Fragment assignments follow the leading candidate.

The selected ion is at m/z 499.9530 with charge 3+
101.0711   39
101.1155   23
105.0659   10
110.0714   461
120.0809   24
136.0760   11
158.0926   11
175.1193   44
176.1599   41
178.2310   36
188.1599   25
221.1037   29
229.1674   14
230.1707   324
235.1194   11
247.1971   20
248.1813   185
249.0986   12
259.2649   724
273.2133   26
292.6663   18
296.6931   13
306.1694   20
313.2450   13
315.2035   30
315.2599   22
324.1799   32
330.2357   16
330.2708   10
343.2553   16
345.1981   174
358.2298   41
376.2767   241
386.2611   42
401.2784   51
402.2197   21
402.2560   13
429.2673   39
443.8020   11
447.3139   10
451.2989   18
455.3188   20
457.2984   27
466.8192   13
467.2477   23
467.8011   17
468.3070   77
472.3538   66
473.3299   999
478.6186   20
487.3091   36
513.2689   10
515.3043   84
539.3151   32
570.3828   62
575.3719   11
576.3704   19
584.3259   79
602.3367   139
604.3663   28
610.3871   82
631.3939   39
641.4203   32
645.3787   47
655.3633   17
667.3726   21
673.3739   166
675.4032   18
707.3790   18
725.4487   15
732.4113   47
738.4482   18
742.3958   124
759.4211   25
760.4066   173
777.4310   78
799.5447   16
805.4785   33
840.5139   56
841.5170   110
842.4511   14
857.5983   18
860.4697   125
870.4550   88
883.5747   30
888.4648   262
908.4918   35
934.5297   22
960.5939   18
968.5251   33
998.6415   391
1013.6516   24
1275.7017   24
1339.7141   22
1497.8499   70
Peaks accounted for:
y1 376.28
y2 473.33
y3 610.39
y4 738.45
b1 345.20
b2 402.22
b3 515.30
b4 602.34
b5 673.37
b6 760.41
b7 888.46
b8++ 513.27
y2-H2O 455.32
b4-H2O 584.33
b5-H2O 655.36
b6-H2O 742.40
b7-H2O 870.46
a3 487.31
a5 645.38
a6 732.41
a7 860.47
parent 1497.85
internal-HP 235.12
Q immonium 101.07
H immonium 110.07
intact tag 230.17
Ranked matches: {"[TMT6plex]-N[Deamidated]GLSASQHPK[TMT6plex]": "99%"}
PTMs: a TMT 6/10/11-plex tag on the N-terminus, deamidation on N1 and a TMT 6/10/11-plex tag on K10 | Formula: C59[13C]8H110N16[15N]2O20 | Intensity explained: 55% | Cleavages seen: 9 of 9 | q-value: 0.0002 | Protein's organism: Bacillus subtilis | Neutral mass: 1496.837 Da

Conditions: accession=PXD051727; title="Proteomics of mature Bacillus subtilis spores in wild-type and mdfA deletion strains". The sample was obtained from Bacillus subtilis PY79. The sample: strain: PY79; material: mature spores; extract: high pH reversed-phase peptide fraction; fraction: 5. The digestion used trypsin. Acquired on Orbitrap Fusion.